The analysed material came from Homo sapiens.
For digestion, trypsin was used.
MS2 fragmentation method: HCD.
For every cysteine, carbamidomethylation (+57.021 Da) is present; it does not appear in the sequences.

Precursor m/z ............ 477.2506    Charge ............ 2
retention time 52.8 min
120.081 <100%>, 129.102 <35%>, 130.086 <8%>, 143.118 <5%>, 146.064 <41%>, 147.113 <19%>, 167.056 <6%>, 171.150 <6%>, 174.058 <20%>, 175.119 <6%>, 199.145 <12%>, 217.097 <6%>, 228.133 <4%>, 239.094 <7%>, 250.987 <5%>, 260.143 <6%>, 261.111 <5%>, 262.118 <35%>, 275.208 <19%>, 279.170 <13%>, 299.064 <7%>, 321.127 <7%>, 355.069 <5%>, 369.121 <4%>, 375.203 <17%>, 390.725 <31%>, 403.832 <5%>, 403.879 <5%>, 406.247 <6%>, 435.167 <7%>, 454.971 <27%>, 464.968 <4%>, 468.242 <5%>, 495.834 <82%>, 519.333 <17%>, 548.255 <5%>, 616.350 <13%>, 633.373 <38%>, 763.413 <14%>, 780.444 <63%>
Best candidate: [Acetyl]-MFNLMKK [very strong, 99%]
Chemical formula: C43H72N10O10S2; Calculated monoisotopic mass: 952.4874 Da; Matched intensity: 71%; Protein match: Unconventional myosin-XVIIIa (MYO18A, Q92614); Taxon: Homo sapiens; Observed mass: 952.487 Da
Peak annotations: y1 147.11, y2 275.21, y3 406.25, y4 519.33, y5 633.37, y6 780.44, y6^2 390.73, b1 174.06, b2 321.13, b3 435.17, b4 548.26, y1-H2O 129.10, y1-NH3 130.09, y5-NH3 616.35, y6-NH3 763.41, a1 146.06, precursor-H2O^2 468.24, internal NL 228.13, internal MK 260.14, internal FN 262.12, internal FNL 375.20, imm. F 120.08